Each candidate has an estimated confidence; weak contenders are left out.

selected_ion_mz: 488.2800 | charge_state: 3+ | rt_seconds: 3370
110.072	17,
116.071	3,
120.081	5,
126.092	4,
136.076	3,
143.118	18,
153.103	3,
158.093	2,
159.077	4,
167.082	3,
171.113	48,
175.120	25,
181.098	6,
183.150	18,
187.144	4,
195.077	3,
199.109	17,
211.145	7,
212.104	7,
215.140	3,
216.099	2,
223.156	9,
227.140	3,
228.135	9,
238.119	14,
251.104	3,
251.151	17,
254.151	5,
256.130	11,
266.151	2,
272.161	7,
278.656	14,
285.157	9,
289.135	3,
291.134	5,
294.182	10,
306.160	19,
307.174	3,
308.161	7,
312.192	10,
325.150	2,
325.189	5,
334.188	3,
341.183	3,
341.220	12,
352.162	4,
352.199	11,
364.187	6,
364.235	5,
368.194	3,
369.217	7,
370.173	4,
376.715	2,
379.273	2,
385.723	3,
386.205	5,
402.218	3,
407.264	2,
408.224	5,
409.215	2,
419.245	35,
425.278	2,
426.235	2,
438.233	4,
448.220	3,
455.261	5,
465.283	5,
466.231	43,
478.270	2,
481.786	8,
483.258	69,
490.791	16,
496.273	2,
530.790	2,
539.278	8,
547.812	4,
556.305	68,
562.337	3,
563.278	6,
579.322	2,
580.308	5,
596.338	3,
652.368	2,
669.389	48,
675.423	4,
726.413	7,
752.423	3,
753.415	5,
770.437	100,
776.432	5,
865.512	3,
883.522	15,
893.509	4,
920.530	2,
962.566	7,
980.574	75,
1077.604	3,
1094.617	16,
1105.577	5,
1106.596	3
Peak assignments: 175.120: y1+, 306.160: y2+, 419.245: y3+, 556.305: y4+, 278.656: y4++, 669.389: y5+, 770.437: y6+, 385.723: y6++, 883.522: y7+, 980.574: y8+, 490.791: y8++, 1094.617: y9+, 547.812: y9++, 199.109: b2+, 256.130: b3+, 369.217: b4+, 483.258: b5+, 580.308: b6+, 158.093: y1-NH3+, 289.135: y2-NH3+, 402.218: y3-NH3+, 539.278: y4-NH3+, 652.368: y5-NH3+, 752.423: y6-H2O+, 753.415: y6-NH3+, 376.715: y6-H2O++, 865.512: y7-H2O+, 962.566: y8-H2O+, 481.786: y8-H2O++, 181.098: b2-H2O+, 238.119: b3-H2O+, 466.231: b5-NH3+, 776.432: b8-H2O+, 171.113: a2+, 228.135: a3+, 341.220: a4+, 455.261: a5+, 159.077: internal TG, 183.150: internal PL-CO, 187.144: internal LT-CO, 211.145: internal PL, 212.104: internal NP, 215.140: internal LT, 223.156: internal LH-CO, 251.151: internal LH, 254.151: internal TGI-H2O, 272.161: internal TGI, 285.157: internal GIN, 294.182: internal PLT-H2O, 312.192: internal PLT, 325.189: internal INP, 334.188: internal TLH-H2O, 352.199: internal TLH, 364.235: internal LHI, 386.205: internal TGIN, 425.278: internal PLTL, 426.235: internal NPLT, 465.283: internal LTLH, 562.337: internal PLTLH, 675.423: internal PLTLHI, 110.072: imm(H)
Top candidate: PTGINPLTLHIMR [99%]
PTMs: none
Cleavages seen: 11 of 12
From protein: WD repeat-containing protein 44 (WDR44, Q5JSH3)
Observed mass: 1461.818 Da
Order not shown by the fragments: P1-T2

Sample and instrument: The sample under study is from Homo sapiens. The experiment used HCD for fragmentation.